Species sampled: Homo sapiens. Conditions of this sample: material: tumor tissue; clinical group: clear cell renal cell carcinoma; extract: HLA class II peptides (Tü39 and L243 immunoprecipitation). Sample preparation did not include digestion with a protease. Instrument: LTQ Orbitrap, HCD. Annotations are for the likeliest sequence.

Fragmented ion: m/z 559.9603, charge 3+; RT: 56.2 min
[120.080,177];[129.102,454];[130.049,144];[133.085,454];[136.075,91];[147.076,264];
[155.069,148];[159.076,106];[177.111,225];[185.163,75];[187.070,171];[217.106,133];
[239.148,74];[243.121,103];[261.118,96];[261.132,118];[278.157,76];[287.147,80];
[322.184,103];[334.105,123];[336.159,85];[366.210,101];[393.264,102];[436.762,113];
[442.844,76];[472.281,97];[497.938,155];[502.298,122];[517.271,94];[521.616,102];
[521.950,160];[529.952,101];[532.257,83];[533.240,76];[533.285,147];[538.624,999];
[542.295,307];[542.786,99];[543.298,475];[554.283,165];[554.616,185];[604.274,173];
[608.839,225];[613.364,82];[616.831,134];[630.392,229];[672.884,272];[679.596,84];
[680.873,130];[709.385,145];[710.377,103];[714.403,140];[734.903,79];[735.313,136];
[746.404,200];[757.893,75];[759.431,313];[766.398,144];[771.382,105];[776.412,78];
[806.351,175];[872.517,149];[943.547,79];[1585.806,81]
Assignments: y1 +Q 147.076; y2 +N 261.118; y4 +KL 502.298; y5 +K 630.392; y6 +E 759.431; y7 +L 872.517; y7(2+) 436.762; y8 +A 943.547; y8(2+) 472.281; y11(2+) +AAM 608.839; y12(2+) +K 672.884; y13(2+) +M[Oxidation] 746.404; y13(3+) 497.938; y14(3+) +A 521.616; b2 +DA 187.070; b3 +M[Oxidation] 334.105; b5 +KA 533.240; b6 +A 604.274; b7 +M 735.313; b8 +A 806.351; b13(2+) 709.385; b14(2+) +N 766.398; y1-NH3 130.049; y5-NH3 613.364; y13-CH4SO(2+) 714.403; b14-NH3(2+) 757.893; a2 159.076; p-CH4SO(3+) 538.624; p-NH3(3+) 554.283; y14(3+)+i 521.950; p-NH3(3+)+i 554.616
Putative peptide: DAM[Oxidation]KAAMALEKKLNQ 99%
Modifications: oxidation on M3
Elemental formula: C70H124N20O23S2
Monoisotopic mass: 1676.8590 Da
Precursor mass error: +0.1 ppm
Backbone bonds with an ion: 13 of 14
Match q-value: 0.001
Source protein: Ferritin light chain (FTL, P02792)
Species: Homo sapiens
Neutral mass: 1676.859 Da